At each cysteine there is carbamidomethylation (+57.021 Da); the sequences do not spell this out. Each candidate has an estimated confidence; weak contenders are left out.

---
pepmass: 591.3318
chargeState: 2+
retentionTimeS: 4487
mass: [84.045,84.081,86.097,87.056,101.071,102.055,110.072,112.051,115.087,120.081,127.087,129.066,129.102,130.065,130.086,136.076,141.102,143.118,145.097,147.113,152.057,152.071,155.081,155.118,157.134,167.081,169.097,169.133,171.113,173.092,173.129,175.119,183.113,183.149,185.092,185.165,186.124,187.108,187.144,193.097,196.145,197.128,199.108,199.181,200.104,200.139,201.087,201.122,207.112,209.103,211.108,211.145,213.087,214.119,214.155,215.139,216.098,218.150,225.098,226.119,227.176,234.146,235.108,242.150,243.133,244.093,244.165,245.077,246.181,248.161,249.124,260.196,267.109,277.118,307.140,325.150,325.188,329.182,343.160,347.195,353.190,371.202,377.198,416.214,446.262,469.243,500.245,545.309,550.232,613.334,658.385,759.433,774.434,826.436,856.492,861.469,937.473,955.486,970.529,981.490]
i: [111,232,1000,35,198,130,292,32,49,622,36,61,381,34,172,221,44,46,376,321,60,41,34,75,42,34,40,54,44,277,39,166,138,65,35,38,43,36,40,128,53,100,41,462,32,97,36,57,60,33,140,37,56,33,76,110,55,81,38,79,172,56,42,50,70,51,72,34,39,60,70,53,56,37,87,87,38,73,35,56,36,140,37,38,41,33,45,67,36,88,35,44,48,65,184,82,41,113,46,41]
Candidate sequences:
* LLENVLEHSK 99%
Elemental formula: C52H88N14O17 | Monoisotopic mass: 1180.6452 Da | Mass error: +3.3 ppm | Matched intensity: 40% | Backbone bonds with an ion: 7 of 9 | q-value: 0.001 | Source protein: Sun domain-containing protein 1 (sun-1, Q20924) | Position in protein: 187-196 | Residues the ladder does not order: N4-V5
Peaks accounted for: 84.045: imm E-H2O, 84.081: imm K-NH3, 86.097: imm L/I, 87.056: imm N, 102.055: imm E, 110.072: imm H, 129.102: y1-H2O, 130.086: y1-NH3, 147.113: y1, 199.181: a2, 227.176: b2, 234.146: y2, 325.150: internal-ENV-H2O, 343.160: internal-ENV, 353.190: y3-H2O, 371.202: y3, 469.243: y8-H2O++, 500.245: y4, 613.334: y5, 826.436: y7, 937.473: y8-H2O, 955.486: y8

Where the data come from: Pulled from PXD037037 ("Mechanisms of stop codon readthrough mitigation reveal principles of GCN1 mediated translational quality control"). The study's record names Caenorhabditis elegans and Homo sapiens. The peptides result from digestion with trypsin. Fragmentation by HCD; spectra measured on Q Exactive HF.